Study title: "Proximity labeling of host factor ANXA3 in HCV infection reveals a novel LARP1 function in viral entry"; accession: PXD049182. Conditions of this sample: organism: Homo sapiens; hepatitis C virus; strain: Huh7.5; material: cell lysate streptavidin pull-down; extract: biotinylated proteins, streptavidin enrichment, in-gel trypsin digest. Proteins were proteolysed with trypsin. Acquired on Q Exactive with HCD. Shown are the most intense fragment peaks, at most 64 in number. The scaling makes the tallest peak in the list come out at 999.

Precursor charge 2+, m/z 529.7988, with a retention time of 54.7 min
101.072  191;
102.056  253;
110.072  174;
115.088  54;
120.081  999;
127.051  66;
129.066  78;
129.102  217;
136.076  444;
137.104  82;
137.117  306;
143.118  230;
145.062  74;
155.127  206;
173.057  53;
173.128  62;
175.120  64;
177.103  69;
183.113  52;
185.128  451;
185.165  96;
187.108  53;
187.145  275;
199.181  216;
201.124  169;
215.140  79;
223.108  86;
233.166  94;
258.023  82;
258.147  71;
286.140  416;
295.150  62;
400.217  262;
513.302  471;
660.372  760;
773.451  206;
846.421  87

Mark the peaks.
m/z 120.081: Imm-F
m/z 145.062: a2
m/z 173.057: b2
m/z 185.128: y1
m/z 187.145: internal-LT-CO
m/z 215.140: internal-LT
m/z 258.147: a3
m/z 286.140: b3
m/z 400.217: y3
m/z 513.302: y4
m/z 660.372: y5
m/z 773.451: y6

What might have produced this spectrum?
GDLLFLTNR(+10)
Confidence in the match: 0.99

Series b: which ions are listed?
b2 and b3.

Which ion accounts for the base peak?
The peak at m/z 120.081 is the ion Imm-F, which here means the immonium ion of phenylalanine.